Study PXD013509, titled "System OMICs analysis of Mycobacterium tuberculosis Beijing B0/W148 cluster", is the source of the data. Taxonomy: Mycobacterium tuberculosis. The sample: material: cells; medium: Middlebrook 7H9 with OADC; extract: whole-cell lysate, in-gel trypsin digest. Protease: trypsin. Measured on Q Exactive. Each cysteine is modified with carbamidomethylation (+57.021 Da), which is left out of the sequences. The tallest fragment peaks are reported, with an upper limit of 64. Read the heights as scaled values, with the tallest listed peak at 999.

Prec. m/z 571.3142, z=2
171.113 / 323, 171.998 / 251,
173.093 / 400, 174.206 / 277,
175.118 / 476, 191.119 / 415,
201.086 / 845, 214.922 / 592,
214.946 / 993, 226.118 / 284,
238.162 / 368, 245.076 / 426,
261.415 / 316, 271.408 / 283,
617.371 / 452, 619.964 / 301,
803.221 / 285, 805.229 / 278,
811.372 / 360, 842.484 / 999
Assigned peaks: 173.093 = a2; 175.118 = y1; 201.086 = b2; 617.371 = y5; 842.484 = y7
Peptide: AEVPQVELTR (prob. 90%)
Modifications: none | Calculated mass: 1140.6139 Da | Matched intensity: 36% | From protein: Elongation factor G-like protein (Rv0120c, P9WNM9) | Residues: 667-676 | Protein's organism: Mycobacterium tuberculosis | Observed mass: 1140.614 Da | Order taken from the database: A1-E2, P4-Q5, V6-T9